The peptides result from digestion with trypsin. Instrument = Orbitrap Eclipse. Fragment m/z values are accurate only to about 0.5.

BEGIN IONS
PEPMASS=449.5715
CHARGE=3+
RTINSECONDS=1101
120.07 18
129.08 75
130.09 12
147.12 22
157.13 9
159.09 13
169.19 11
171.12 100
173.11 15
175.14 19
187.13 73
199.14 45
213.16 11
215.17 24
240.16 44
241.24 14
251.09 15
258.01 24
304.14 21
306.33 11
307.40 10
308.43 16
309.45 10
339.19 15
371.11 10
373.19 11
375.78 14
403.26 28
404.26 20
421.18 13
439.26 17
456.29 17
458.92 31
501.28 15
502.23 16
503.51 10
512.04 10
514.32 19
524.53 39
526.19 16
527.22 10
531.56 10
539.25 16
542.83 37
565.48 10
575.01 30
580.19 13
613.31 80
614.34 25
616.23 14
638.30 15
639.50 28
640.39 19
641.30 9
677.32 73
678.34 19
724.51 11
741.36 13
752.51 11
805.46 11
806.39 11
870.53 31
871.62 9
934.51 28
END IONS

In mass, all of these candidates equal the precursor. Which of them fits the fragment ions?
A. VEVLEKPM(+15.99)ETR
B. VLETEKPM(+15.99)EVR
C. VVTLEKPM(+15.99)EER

It's C: VVTLEKPM(+15.99)EER. Matched b and y ions: 1 for A, 4 for B and 11 for C.

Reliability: very high, 99%
Fragment matches: 171.12 is a2; 677.32 is y5; 199.14 is b2; 524.53 is y8++; 458.92 is y7-H2O++; 575.01 is y9++; 403.26 is y6++; 934.51 is y7; 304.14 is y2; 678.34 is y5 13C; 175.14 is y1; 339.19 is y5++; 580.19 is y4; 805.46 is y6; 157.13 is y1-H2O